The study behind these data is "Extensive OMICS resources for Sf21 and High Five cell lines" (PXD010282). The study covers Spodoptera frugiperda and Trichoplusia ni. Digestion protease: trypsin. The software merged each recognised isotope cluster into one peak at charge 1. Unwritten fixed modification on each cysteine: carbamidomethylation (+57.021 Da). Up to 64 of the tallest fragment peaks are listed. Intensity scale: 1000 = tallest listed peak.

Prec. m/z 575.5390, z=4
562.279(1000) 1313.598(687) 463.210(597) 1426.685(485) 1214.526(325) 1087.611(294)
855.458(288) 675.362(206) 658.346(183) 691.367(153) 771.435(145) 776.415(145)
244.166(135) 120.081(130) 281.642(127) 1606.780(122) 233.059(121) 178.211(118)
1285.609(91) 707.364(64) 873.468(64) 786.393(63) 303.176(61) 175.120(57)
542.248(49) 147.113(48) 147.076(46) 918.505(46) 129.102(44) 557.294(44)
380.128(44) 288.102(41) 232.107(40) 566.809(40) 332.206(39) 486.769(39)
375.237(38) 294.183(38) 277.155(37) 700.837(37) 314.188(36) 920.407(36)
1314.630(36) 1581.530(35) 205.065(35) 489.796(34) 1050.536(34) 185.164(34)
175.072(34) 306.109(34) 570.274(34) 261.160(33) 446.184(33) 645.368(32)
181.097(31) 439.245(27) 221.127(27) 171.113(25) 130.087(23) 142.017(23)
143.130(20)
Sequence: SSMANTKPHEMVLPTIVCQR - high
Elemental formula: C96H163N29O30S3
Calculated mass: 2298.1283 Da
Mass error: -0.6 ppm
Matched intensity: 65%
Measured neutral mass: 2298.127 Da
Residues whose order the peaks leave open: A4-E10
Peak labels: 175.120 (y1), 303.176 (y2), 463.210 (y3), 232.107 (y3++), 562.279 (y4), 281.642 (y4++), 675.362 (y5), 776.415 (y6), 873.468 (y7), 175.072 (b2), 306.109 (b3), 542.248 (b10++), 1214.526 (b11), 1313.598 (b12), 1426.685 (b13), 446.184 (y3-NH3), 855.458 (y7-H2O), 288.102 (b3-H2O), 1606.780 (b15-H2O), 147.076 (a2), 1285.609 (a12)